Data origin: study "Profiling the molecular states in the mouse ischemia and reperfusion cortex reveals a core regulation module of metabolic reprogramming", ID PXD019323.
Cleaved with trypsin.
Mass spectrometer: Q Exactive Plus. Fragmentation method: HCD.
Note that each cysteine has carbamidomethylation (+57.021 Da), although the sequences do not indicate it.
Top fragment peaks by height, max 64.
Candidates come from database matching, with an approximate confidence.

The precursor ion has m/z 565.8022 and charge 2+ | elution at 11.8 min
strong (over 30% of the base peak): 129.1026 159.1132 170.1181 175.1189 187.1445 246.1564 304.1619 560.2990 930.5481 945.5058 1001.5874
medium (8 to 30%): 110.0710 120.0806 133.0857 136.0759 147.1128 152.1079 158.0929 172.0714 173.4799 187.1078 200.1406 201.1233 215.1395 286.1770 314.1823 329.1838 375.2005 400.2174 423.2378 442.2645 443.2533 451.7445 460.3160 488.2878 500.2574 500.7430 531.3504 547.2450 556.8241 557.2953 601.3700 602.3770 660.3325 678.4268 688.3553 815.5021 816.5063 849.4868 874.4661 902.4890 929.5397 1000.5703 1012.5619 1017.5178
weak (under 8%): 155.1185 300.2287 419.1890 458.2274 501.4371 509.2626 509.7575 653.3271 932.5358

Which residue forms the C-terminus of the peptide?
It is arginine (R).

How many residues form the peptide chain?
Its length is 8 residues.

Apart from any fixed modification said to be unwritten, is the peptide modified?
Yes, the peptide bears hydroxyisobutyrylation on K3.

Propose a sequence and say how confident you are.
LDK(hib)QHTFR (confidence 0.90)

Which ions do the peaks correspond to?
110.07: Imm-H
120.08: Imm-F
158.09: y1-NH3
175.12: y1
201.12: a2
423.24: y3
443.25: b3
451.74: y6^2
500.26: y7-H2O^2
509.26: y7^2
557.30: prec-NH3^2
560.30: y4
688.36: y5
902.49: y6
1017.52: y7

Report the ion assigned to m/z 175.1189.
m/z 175.1189: y1, the last residue (R), charge 1+.